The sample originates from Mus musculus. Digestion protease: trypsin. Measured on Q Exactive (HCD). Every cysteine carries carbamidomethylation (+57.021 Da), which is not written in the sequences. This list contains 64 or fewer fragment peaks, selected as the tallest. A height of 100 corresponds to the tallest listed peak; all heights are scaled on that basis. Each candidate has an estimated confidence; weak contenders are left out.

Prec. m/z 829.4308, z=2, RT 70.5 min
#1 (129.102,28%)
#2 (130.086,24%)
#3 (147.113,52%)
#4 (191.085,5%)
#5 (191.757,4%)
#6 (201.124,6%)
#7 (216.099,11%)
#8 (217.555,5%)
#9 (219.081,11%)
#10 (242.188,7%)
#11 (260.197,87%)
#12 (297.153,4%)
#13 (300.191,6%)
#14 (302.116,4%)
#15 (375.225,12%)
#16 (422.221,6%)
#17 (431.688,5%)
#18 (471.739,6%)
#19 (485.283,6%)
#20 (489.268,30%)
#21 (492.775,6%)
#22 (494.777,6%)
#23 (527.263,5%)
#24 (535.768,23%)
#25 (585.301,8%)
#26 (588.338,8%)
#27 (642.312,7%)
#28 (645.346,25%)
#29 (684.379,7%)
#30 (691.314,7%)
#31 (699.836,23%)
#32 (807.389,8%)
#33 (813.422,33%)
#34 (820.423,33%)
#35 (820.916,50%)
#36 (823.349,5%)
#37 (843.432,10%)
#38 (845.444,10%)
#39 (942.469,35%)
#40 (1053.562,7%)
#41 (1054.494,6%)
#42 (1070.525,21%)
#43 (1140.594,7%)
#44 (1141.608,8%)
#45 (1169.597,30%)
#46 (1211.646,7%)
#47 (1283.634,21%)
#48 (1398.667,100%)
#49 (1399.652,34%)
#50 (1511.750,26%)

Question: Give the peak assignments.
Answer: 147.113 [y1 +K], 260.197 [y2 +L], 375.225 [y3 +D], 489.268 [y4 +N], 588.338 [y5 +V], 845.444 [y7 +EQ], 216.099 [b2 +SQ], 485.283 [b4 +LR], 684.379 [b6 +QA], 813.422 [b7 +E], 942.469 [b8 +E], 471.739 [b8^2+], 1070.525 [b9 +Q], 535.768 [b9^2+], 1169.597 [b10 +V], 585.301 [b10^2+], 1283.634 [b11 +N], 1398.667 [b12 +D], 699.836 [b12^2+], 1511.750 [b13 +L], 129.102 [y1-H2O], 130.086 [y1-NH3], 242.188 [y2-H2O], 691.314 [b12-NH3^2+], 820.423 [precursor-H2O^2+], 820.916 [precursor-NH3^2+]

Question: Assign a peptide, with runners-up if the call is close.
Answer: SQLRQAEEQVNDLK, 99%